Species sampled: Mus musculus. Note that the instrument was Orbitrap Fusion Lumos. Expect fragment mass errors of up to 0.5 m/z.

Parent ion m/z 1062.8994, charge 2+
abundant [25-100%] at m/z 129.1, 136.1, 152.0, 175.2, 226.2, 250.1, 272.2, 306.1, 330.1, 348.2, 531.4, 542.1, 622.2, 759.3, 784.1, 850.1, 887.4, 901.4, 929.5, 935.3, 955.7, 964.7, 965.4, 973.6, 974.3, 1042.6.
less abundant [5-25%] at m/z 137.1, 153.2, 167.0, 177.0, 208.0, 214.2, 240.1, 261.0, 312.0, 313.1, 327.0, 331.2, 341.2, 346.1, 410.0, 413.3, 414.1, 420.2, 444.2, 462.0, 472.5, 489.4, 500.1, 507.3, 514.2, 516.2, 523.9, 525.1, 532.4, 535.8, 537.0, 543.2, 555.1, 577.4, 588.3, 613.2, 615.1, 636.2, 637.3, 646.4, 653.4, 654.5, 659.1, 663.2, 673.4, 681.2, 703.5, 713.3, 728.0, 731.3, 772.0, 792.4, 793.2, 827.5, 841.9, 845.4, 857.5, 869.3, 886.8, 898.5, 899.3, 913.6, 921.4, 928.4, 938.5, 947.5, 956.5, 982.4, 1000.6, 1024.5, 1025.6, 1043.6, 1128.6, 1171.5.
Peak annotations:
* 175.2 = y1
* 531.4 = y4
* 646.4 = y5
* 346.1 = b3
* 622.2 = b5
* 759.3 = b6
* 887.4 = b7
* 973.6 = y8-98
* 869.3 = b7-18
Call: DDDEFHKS(+79.97)ES(+79.97)EDSIRR
Probability: 35%
Alternatives: DDDEFHKSES(+79.97)EDS(+79.97)IRR (35%); DDDEFHKS(+79.97)ESEDS(+79.97)IRR (30%)
Localization is not certain.
Source protein: Sodium channel protein type 1 subunit alpha (Scn1a, A2APX8)
Position in protein: 516-531